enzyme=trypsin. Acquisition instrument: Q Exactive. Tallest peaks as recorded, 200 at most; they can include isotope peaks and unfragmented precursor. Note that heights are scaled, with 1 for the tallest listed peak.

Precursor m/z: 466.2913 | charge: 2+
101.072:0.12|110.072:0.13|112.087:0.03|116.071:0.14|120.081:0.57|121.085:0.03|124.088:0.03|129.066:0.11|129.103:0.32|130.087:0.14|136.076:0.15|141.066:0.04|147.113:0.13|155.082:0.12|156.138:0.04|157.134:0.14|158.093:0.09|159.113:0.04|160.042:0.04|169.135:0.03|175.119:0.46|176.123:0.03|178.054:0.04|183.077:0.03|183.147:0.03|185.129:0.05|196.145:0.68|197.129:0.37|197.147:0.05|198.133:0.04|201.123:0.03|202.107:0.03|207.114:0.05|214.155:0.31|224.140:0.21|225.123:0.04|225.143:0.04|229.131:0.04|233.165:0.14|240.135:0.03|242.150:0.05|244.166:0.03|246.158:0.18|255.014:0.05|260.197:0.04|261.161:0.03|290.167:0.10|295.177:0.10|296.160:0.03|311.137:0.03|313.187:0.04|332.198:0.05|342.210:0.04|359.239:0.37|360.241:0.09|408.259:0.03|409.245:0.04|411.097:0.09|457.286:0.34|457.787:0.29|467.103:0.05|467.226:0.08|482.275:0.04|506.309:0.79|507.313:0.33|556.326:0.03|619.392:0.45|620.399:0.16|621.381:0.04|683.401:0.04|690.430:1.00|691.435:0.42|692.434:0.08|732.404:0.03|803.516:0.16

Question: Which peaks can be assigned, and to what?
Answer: 175.12 -> y1 +R; 246.16 -> y2 +A; 359.24 -> y3 +L; 506.31 -> y4 +F; 619.39 -> y5 +L; 690.43 -> y6 +A; 803.52 -> y7 +L; 242.15 -> b2 +QL; 313.19 -> b3 +A; 158.09 -> y1-17; 229.13 -> y2-17; 342.21 -> y3-17; 224.14 -> b2-18; 225.12 -> b2-17; 295.18 -> b3-18; 296.16 -> b3-17; 408.26 -> b4-18; 409.25 -> b4-17; 101.07 -> a1; 214.16 -> a2; 457.29 -> precursor-18(2+); 157.13 -> LA-28 internal; 185.13 -> LA internal; 233.17 -> LF-28 internal; 261.16 -> LF internal; 332.20 -> ALF internal; 112.09 -> imm(R-17); 120.08 -> imm(F); 121.09 -> imm(F) M+1; 176.12 -> y1 M+1; 225.14 -> b2-18 M+1; 360.24 -> y3 M+1; 457.79 -> precursor-18(2+) M+1; 507.31 -> y4 M+1; 620.40 -> y5 M+1; 691.44 -> y6 M+1; 692.43 -> y6 M+2

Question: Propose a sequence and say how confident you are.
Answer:
1) QLALFLAR (99%)

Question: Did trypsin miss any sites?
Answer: None were missed.

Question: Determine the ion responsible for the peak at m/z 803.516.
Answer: m/z 803.516 is y7: the last 7 residues (LALFLAR), charge 1+.